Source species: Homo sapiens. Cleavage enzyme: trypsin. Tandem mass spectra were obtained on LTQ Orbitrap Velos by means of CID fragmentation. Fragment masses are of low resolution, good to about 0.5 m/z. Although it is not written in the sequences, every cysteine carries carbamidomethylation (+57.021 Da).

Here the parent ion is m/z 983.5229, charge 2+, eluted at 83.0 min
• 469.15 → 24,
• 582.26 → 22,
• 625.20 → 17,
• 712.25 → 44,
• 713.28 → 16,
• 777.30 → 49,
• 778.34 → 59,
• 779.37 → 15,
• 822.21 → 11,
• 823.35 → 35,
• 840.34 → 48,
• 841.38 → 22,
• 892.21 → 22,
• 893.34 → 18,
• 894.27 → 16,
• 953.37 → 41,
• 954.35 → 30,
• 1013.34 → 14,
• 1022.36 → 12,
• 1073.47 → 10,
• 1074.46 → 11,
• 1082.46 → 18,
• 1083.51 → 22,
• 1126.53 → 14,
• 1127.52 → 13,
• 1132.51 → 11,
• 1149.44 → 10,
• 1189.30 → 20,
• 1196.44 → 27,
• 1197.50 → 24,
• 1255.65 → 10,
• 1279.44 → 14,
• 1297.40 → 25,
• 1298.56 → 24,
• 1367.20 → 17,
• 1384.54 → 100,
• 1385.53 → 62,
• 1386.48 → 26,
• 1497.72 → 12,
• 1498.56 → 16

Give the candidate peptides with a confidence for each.
IINQISTNEIQSDQNLK[Label:13C(6)15N(2)] (99%)

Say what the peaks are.
469.15  b4
582.26  b5
625.20  y5
712.25  y6
713.28  y6 13C
822.21  y7-H2O
840.34  y7
841.38  y7 13C
953.37  y8
954.35  y8 13C
1013.34  b9
1082.46  y9
1126.53  b10
1127.52  b10 13C
1196.44  y10
1197.50  y10 13C
1279.44  y11-H2O
1297.40  y11
1298.56  y11 13C
1384.54  y12
1385.53  y12 13C
1497.72  y13

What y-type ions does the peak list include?
y5, y6, y7, y8, y9, y10, y11, y12 and y13.

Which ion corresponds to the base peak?
That peak, m/z 1384.54, is y12: the last 12 residues (STNEIQSDQNLK), charge 1+.

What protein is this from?
Angiopoietin-related protein 2 (ANGPTL2, Q9UKU9), residues 233 to 249.

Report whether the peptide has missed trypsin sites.
No missed cleavages.